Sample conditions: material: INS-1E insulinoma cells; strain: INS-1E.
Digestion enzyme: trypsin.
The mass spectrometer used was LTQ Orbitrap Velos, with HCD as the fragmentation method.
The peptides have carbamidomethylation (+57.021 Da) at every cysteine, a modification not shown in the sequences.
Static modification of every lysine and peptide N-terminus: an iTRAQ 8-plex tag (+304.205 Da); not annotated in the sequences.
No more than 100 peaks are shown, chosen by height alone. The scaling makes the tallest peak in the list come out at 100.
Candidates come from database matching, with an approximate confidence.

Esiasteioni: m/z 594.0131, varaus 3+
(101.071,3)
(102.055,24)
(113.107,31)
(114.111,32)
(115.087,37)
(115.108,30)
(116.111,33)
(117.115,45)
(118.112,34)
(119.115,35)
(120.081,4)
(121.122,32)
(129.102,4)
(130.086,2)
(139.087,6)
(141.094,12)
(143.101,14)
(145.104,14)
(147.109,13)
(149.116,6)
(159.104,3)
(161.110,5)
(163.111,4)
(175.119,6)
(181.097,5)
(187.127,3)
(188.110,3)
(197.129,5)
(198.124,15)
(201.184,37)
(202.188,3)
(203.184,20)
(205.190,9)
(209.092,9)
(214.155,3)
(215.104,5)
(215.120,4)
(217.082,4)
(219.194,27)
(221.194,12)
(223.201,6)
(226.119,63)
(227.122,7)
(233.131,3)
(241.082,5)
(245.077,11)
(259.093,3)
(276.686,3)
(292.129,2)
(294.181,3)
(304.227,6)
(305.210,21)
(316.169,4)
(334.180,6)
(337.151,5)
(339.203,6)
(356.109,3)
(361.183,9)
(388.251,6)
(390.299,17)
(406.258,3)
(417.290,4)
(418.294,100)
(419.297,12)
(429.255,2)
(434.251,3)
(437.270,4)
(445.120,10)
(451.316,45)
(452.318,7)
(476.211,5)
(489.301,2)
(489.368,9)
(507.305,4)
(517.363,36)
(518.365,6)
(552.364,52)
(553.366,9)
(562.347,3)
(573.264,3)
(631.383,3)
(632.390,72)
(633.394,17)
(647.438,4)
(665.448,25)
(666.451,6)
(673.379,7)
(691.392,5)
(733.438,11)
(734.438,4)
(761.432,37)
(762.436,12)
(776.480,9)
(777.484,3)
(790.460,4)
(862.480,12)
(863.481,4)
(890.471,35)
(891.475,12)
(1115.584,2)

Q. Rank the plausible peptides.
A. LVDEEPQLTK
Certainty: secure
Close rivals: n/a

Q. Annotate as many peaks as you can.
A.
mz,ion
101.071,immonium Q
102.055,immonium E
113.107,reporter
114.111,reporter
115.108,reporter
116.111,reporter
117.115,reporter
118.112,reporter
119.115,reporter
121.122,reporter
198.124,internal PQ-CO
215.104,internal VD
217.082,internal DE-CO
226.119,internal PQ
227.122,internal PQ 13C
241.082,internal EE-H2O
245.077,internal DE
259.093,internal EE
276.686,y2++
305.210,intact tag
339.203,internal PQL
388.251,y4-H2O++
390.299,a1
418.294,b1
419.297,b1 13C
437.270,y5-NH3++
451.316,y1
452.318,y1 13C
489.368,a2
517.363,b2
518.365,b2 13C
552.364,y2
553.366,y2 13C
632.390,b3
633.394,b3 13C
647.438,y3-H2O
665.448,y3
666.451,y3 13C
733.438,a4
734.438,a4 13C
761.432,b4
762.436,b4 13C
776.480,y4-NH3
777.484,y4-NH3 13C
862.480,a5
863.481,a5 13C
890.471,b5
891.475,b5 13C
1115.584,b7

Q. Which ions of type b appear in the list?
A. b1, b2, b3, b4, b5 and b7.

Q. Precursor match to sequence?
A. -3.6 ppm, based on a calculated m/z of 594.0153.

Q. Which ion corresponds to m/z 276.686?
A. What appears at m/z 276.686 is y2++, namely the last 2 residues (TK), charge 2+.

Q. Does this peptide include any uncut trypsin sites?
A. None were missed.